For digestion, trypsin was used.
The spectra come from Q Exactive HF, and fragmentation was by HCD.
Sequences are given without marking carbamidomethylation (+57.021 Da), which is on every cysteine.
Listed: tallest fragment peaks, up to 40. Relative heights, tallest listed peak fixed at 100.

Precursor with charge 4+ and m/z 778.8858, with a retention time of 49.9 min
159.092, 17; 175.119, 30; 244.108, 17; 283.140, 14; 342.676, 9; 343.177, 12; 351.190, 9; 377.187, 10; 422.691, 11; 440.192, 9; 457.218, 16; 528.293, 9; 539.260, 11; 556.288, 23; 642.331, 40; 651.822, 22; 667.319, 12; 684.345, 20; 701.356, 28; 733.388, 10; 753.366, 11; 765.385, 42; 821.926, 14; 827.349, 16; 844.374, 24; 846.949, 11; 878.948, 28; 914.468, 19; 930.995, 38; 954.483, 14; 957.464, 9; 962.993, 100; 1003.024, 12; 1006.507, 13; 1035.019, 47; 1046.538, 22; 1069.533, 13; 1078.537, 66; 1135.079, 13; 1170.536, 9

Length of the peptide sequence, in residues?
Peptide length = 27 residues.

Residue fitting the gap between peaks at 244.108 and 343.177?
A residue mass of 99.068, that of valine (V), matches the observed gap of 99.069.

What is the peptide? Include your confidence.
WGVNVQCLSGSPANLQVYQAIM(+15.99)RPHDR
Estimated confidence: 0.98

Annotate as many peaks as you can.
[(962.993, "y(16)²⁺"), (1078.537, "y(19)²⁺"), (1035.019, "y(18)²⁺"), (765.385, "y(12)²⁺"), (642.331, "y(16)³⁺"), (930.995, "y(16)-CH4SO²⁺"), (175.119, "y(1)"), (701.356, "y(11)²⁺"), (878.948, "y(14)²⁺"), (844.374, "b(7)"), (556.288, "b(5)"), (651.822, "y(10)²⁺"), (1046.538, "y(19)-CH4SO²⁺"), (684.345, "b(6)"), (914.468, "y(15)²⁺"), (244.108, "b(2)"), (159.092, "immonium W"), (827.349, "b(7)-NH3"), (457.218, "b(4)"), (954.483, "y(16)-NH3²⁺"), (821.926, "y(13)²⁺"), (283.140, "PAN internal"), (1069.533, "y(19)-H2O²⁺"), (1135.079, "y(20)²⁺"), (1006.507, "y(17)²⁺"), (1003.024, "y(18)-CH4SO²⁺"), (343.177, "b(3)"), (667.319, "b(6)-NH3"), (539.260, "b(5)-NH3"), (846.949, "y(14)-CH4SO²⁺"), (733.388, "y(12)-CH4SO²⁺"), (440.192, "b(4)-NH3"), (957.464, "b(8)"), (528.293, "a(5)"), (1170.536, "b(11)-H2O")]

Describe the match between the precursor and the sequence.
Since the calculated m/z is 778.8855, the error works out to +0.3 ppm.

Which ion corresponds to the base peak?
The peak at m/z 962.993 belongs to y(16)²⁺, i.e. the last 16 residues (PANLQVYQAIMRPHDR), charge 2+.

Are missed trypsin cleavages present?
No site was missed.

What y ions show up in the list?
y1, y10, y11, y12, y13, y14, y15, y16, y17, y18, y19 and y20.